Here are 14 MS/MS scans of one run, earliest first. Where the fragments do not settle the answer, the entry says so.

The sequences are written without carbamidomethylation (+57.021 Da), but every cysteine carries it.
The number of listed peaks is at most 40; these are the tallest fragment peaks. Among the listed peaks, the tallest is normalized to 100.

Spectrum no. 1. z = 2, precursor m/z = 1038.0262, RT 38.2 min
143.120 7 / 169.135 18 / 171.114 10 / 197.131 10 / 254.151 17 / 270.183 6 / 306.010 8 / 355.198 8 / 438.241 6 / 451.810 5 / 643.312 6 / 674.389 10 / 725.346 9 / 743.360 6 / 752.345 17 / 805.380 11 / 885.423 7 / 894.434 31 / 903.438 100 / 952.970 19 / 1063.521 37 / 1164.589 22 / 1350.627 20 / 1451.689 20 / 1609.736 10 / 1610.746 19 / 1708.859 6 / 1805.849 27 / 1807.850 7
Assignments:
y17 2+ 903.438
y9 1063.521
y17-H2O 2+ 894.434
y17 1805.849
y13 1451.689
y12 1350.627
y15 iso1 1610.746
y18 2+ 952.970
internal VP-CO 169.135
y6 752.345
internal PVG 254.151
y15 2+ 805.380
y15 1609.736
b2 171.114
internal VP 197.131
internal PVGT 355.198
a2 143.120
b3 270.183
Suggested sequence: GLVPVGTTGETPTLSHDEHK
Reliability: 90%
Close rivals: none in contention
Molecular formula: C89H143N25O32
Precursor error: +2.3 ppm
Source protein: 4-hydroxy-tetrahydrodipicolinate synthase (dapA, Q57E96)
Stretches of unproven order: G1-L2, P4-V5, G6-T7, G9-T11, P12-L14, S15-K20

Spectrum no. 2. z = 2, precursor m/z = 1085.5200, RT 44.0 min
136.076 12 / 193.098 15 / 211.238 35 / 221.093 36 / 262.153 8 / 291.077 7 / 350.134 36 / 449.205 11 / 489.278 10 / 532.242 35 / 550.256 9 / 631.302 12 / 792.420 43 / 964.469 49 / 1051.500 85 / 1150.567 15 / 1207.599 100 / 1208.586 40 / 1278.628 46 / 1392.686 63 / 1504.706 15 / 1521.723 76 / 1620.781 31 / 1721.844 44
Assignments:
y13 1207.599
y11 1051.500
y16 1521.723
y15 1392.686
y10 964.469
y14 1278.628
y18 1721.844
y8 792.420
b2 221.093
b3 350.134
b5-H2O 532.242
y17 1620.781
y12 1150.567
y16-NH3 1504.706
a2 193.098
Y immonium 136.076
b6-H2O 631.302
b4 449.205
y5 489.278
b5 550.256
y2 262.153
Suggested sequence: GYEVTVENAGVSGDTTTGGLSR
Reliability: 99%
Close rivals: none in contention
Molecular formula: C89H144N26O37
Precursor error: +3.2 ppm
Source protein: Lipase/acylhydrolase domain protein (BruAb1_0083, Q57FT4)
Stretches of unproven order: G1-Y2, G13-D14, G18-L20, S21-R22

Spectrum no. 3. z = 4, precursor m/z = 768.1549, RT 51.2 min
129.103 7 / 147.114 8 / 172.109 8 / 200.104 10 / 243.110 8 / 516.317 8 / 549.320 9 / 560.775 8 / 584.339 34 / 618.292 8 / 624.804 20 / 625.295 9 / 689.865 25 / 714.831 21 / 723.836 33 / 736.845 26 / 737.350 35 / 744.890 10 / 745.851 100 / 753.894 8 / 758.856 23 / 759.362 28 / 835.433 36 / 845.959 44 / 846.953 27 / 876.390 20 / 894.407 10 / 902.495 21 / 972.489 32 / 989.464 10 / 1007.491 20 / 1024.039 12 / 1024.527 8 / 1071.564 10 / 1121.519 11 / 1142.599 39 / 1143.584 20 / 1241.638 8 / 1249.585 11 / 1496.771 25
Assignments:
y16 2+ 845.959
y11 1142.599
y8 835.433
y9 972.489
y13 2+ 689.865
y17 2+ 902.495
b10-NH3 1007.491
b12-H2O 2+ 624.804
b11-NH3 1121.519
b12-NH3 1249.585
y10 1071.564
b9-NH3 894.407
b2 200.104
y14-H2O 2+ 744.890
b12-NH3 2+ 625.295
y5 516.317
y14 2+ 753.894
internal NQ 243.110
a2 172.109
b6-H2O 618.292
b11-H2O 2+ 560.775
y1 147.114
y1-H2O 129.103
Suggested sequence: QAADLHSSTINQIAIQHVAVHGFDAQVAK
Reliability: 90%
Close rivals: none in contention
Molecular formula: C134H213N41O42
Precursor error: +3.7 ppm
Source protein: Aminotransferase, class I (BruAb1_1374, Q57CC9)
Stretches of unproven order: Q1-A2, A3-Q12, A14-I15, H17-V18, G22-D24, A25-A28

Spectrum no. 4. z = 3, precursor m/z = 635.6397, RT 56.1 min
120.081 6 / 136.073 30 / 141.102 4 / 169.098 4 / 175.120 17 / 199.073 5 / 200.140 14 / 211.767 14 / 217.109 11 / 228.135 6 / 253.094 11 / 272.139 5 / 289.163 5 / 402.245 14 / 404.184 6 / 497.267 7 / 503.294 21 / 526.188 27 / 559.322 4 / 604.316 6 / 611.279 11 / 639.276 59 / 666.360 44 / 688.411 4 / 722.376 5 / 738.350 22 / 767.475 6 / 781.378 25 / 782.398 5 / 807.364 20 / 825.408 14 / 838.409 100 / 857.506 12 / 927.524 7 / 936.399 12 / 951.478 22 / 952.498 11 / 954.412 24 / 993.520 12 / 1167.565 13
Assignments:
y7 838.409
b6 639.276
y5 666.360
Y immonium 136.073
b5 526.188
y6 781.378
b9 954.412
y8 951.478
b7 738.350
y4 503.294
b8-H2O 807.364
y1 175.120
internal IN-CO 200.140
y3 402.245
y10 1167.565
b9-H2O 936.399
b12-H2O 2+ 611.279
b2 253.094
b8-H2O 2+ 404.184
internal IN 228.135
y2 289.163
y2-NH3 272.139
Suggested sequence: HDGSELVSELGDYTINR
Reliability: 99%
Close rivals: none in contention
Molecular formula: C80H125N23O31
Precursor error: +3.2 ppm
Source protein: Ubiquinone biosynthesis protein UbiU (ubiU, Q577A6)
Stretches of unproven order: H1-D2, G3-E5, S8-E9

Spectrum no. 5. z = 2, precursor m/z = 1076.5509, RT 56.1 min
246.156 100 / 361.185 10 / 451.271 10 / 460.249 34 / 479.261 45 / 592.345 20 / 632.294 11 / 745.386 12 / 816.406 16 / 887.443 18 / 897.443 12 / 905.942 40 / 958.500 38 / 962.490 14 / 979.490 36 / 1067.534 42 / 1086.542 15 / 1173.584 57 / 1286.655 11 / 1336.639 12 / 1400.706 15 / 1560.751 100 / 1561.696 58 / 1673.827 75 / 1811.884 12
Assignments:
y15 1560.751
y2 246.156
y16 1673.827
y12 1173.584
b4 479.261
p-H2O 2+ 1067.534
y17 2+ 905.942
y10 958.500
b8 979.490
y4 460.249
b5 592.345
y9 887.443
y8 816.406
y11 1086.542
y14 1400.706
y18 2+ 962.490
y17-NH3 2+ 897.443
y7 745.386
y13 1286.655
y6 632.294
y3 361.185
Suggested sequence: EVIHLCNLSQAAALGDVDAR
Reliability: 99%
Close rivals: none in contention
Molecular formula: C90H150N28O31S
Precursor error: +6.0 ppm
Source protein: Dihydrodipicolinate synthase family protein (BruAb2_0940, F8WJU9)
Stretches of unproven order: E1-V2, G15-D16, A19-R20

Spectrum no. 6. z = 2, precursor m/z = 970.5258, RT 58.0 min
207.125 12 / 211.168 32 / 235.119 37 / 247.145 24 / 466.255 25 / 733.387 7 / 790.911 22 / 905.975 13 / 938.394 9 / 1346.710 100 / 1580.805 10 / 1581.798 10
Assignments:
y12 1346.710
internal PH 235.119
y4 466.255
b2 247.145
y14 2+ 790.911
internal PH-CO 207.125
y14 iso1 1581.798
y14 1580.805
y13-H2O 2+ 733.387
Suggested sequence: VFLPHPEILEAVEPGHR
Reliability: 90%
Close rivals: none in contention
Molecular formula: C90H138N24O24
Precursor error: +2.8 ppm
Source protein: Pyruvate kinase (pyk, Q57BD3)
Stretches of unproven order: V1-F2, P4-H5, P6-E13, P14-R17

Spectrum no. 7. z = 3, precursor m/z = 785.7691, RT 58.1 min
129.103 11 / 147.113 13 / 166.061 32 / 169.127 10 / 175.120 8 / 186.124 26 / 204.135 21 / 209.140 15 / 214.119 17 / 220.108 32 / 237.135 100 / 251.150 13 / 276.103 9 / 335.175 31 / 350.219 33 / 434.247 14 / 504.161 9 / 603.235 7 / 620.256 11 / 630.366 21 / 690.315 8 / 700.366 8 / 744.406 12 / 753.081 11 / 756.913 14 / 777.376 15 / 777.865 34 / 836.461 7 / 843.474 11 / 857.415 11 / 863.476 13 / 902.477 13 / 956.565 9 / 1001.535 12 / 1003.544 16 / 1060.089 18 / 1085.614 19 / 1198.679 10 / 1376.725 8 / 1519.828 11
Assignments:
b2 237.135
b3 350.219
y3 335.175
y2-H2O 186.124
y6 630.366
y2 204.135
y10 1085.614
y20 2+ 1060.089
internal VN 214.119
y19 2+ 1003.544
a2 209.140
b14 2+ 756.913
y4 434.247
y1 147.113
internal HL 251.150
b16 2+ 863.476
y7 744.406
y1-H2O 129.103
y8 843.474
y14 1519.828
y11 1198.679
y9 956.565
b13 2+ 700.366
b8 836.461
Suggested sequence: VHLSLTANPSHLEIVNPVVMGK
Reliability: 99%
Close rivals: none in contention
Molecular formula: C105H175N29O30S
Precursor error: +3.2 ppm
Source protein: 2-oxoglutarate dehydrogenase E1 component (sucA, Q57AX5)
Stretches of unproven order: V1-H2, S4-N8, P9-H11, P17-V18

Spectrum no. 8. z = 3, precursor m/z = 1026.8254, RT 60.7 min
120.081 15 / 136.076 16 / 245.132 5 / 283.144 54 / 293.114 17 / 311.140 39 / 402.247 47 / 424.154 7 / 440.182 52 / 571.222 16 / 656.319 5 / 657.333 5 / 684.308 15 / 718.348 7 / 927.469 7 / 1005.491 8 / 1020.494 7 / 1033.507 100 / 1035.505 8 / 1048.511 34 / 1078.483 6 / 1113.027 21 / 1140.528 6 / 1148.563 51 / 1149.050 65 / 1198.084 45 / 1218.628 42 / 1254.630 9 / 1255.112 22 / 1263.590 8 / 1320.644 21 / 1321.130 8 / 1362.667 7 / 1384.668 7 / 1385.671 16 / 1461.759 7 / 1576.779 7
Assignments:
y10 1033.507
a2 283.144
b3 440.182
y22 2+ 1148.563
y4 402.247
y23 2+ 1198.084
y12 1218.628
b2 311.140
y20 2+ 1048.511
y21 2+ 1113.027
internal YE 293.114
Y immonium 136.076
b4 571.222
b5 684.308
F immonium 120.081
y24 2+ 1254.630
y15 1576.779
y7 718.348
internal YEM 424.154
y14 1461.759
y26 2+ 1384.668
internal ML 245.132
Suggested sequence: FYEMLVAEGGEYLDKDGKPAFNSDAGVR
Reliability: 90%
Close rivals: none in contention
Molecular formula: C137H204N34O45S
Precursor error: +3.3 ppm
Source protein: Sugar ABC transporter, periplasmic sugar-binding protein (BruAb1_0230, Q57FE7)
Stretches of unproven order: F1-Y2, G9-L13, K15-D16, G17-K18, P19-F21, N22-D24, A25-R28

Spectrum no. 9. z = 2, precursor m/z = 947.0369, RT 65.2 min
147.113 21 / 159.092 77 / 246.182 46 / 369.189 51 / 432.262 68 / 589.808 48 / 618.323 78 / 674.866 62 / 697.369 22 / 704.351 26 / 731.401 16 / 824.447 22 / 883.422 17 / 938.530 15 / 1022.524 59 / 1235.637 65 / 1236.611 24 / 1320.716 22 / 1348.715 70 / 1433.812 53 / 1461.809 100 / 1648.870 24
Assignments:
b15 1461.809
b13 2+ 618.323
W immonium 159.092
b14 1348.715
y3 432.262
b13 1235.637
b14 2+ 674.866
b10 1022.524
a15 1433.812
b3 369.189
b12 2+ 589.808
y2 246.182
b16 2+ 824.447
b7 697.369
y1 147.113
b15 2+ 731.401
p-NH3 2+ 938.530
Suggested sequence: RPDGSLAPVEVGGLIWVK
Reliability: 99%
Close rivals: none in contention
Molecular formula: C87H141N23O24
Precursor error: +3.8 ppm
Source protein: Hypothetical lipoprotein (BruAb1_1361, Q57CE2)
Stretches of unproven order: R1-D3, G4-A7, P8-E10, V11-G12

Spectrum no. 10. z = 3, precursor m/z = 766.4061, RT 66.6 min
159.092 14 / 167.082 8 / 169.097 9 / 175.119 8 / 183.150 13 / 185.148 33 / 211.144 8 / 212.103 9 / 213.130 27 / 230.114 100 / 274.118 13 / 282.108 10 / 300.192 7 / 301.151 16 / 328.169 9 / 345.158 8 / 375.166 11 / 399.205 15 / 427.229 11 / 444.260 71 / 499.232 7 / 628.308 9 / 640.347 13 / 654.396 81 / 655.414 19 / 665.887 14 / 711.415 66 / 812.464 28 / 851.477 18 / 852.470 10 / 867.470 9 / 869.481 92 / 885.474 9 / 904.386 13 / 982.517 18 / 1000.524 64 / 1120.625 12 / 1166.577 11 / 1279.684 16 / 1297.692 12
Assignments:
internal TAG 230.114
y9 869.481
y6 654.396
y4 444.260
y7 711.415
b10 1000.524
y8 812.464
b10-H2O 982.517
y9-H2O 851.477
internal ATAG 301.151
b13-H2O 1279.684
W immonium 159.092
b6-H2O 640.347
internal PI-CO 183.150
internal SW 274.118
b13 1297.692
b12-H2O 1166.577
y4-NH3 427.229
y9-NH3 852.470
b9-H2O 867.470
b9 885.474
internal TAG-H2O 212.103
internal PA 169.097
internal PI 211.144
y1 175.119
internal SWA 345.158
b3 300.192
Suggested sequence: IVSWATAGVDPSIMGTGPIPATR
Reliability: 90%
Close rivals: none in contention
Molecular formula: C102H165N27O31S
Precursor error: +3.4 ppm
Source protein: Beta-ketothiolase (phbA-1, Q57BB0)
Stretches of unproven order: I1-S3, W4-V9, P11-I13, P18-I19, P20-T22

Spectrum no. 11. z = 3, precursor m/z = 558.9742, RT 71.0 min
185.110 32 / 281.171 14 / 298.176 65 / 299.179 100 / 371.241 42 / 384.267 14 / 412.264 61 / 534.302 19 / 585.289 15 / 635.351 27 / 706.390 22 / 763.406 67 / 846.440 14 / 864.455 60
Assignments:
y7 763.406
y8 864.455
y3 371.241
y5 635.351
y6 706.390
y4 534.302
b6 585.289
y8-H2O 846.440
Suggested sequence: EEALAALLTGATYPVR
Reliability: 90%
Close rivals: none in contention
Molecular formula: C75H123N19O24
Precursor error: +1.2 ppm
Source protein: Hydantoinase/oxoprolinase family protein (BruAb2_0548, Q578G9)
Stretches of unproven order: E1-A6, P14-R16

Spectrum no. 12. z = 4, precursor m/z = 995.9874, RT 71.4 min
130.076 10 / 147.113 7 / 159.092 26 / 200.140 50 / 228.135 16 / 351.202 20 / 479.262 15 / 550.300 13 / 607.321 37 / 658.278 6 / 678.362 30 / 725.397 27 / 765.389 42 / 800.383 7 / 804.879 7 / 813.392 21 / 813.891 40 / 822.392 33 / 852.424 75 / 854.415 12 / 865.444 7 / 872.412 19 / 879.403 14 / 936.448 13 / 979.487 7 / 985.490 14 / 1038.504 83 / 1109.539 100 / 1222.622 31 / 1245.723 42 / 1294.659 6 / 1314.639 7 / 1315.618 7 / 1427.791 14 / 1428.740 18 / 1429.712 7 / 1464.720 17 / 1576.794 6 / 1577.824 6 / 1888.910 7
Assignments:
y11 1109.539
y10 1038.504
y9 852.424
a2 200.140
y8 765.389
b16-H2O 2+ iso1 813.891
y6 607.321
b16 2+ 822.392
y12 1222.622
y7 678.362
W immonium 159.092
b16-H2O 2+ 813.392
y3 351.202
y15 1464.720
b2 228.135
y4 479.262
b17-NH3 2+ 879.403
y5 550.300
y1 147.113
b10 979.487
b13 1314.639
b9 865.444
Suggested sequence: NISSGVAHVNSTFNNTMITITDAQGNAIAWSSAGAQGFK
Reliability: 90%
Close rivals: none in contention
Molecular formula: C171H266N50O58S
Precursor error: +2.1 ppm
Source protein: Small ribosomal subunit protein uS11 (rpsK, Q57CT1)
Stretches of unproven order: N1-I2, S3-V9, S11-F13, N14-T16, M17-Q24, G25-A27, G37-F38

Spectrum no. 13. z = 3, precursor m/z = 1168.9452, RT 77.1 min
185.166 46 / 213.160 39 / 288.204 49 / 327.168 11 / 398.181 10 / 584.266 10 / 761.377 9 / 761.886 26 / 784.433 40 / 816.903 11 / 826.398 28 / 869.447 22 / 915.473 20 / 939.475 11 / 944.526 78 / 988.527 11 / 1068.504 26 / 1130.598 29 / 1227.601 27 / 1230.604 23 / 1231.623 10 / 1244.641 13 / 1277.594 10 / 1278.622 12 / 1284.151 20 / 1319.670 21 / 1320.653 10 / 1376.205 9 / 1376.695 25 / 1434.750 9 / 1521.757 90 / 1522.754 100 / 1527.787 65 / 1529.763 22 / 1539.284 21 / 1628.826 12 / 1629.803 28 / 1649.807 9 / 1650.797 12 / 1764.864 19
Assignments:
y14 iso1 1522.754
y14 1521.757
y2 288.204
a2 185.166
y7 784.433
b2 213.160
y11 1230.604
y8 915.473
y15 iso1 1650.797
internal PTGA 327.168
y15-NH3 2+ 816.903
y14 2+ 761.377
y15 1649.807
Suggested sequence: IVESPTGALALTFDDVLLQPGHSEVMPGQVDLR
Reliability: 60%
Close rivals: none in contention

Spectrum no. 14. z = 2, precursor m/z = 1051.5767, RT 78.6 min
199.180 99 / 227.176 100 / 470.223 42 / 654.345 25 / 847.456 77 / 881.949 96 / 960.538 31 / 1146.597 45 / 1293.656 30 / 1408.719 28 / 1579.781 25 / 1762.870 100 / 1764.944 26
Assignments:
y17 1762.870
b2 227.176
a2 199.180
y17 2+ 881.949
y8 847.456
y11 1146.597
internal PSGLD 470.223
y9 960.538
y12 1293.656
y13 1408.719
Suggested sequence: LLIPSGLDFDAISGLSNELK
Reliability: 90%
Close rivals: none in contention
Molecular formula: C95H156N22O31
Precursor error: +3.9 ppm
Source protein: tRNA uridine 5-carboxymethylaminomethyl modification enzyme MnmG (mnmG, Q57AJ7)
Stretches of unproven order: P4-L7, D10-A11, S13-K20

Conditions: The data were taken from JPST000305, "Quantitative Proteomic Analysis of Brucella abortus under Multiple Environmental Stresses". Sample organism: Brucella abortus. Sample details: strain: 104-M; material: cells. The protease used was trypsin. Acquired on Q Exactive.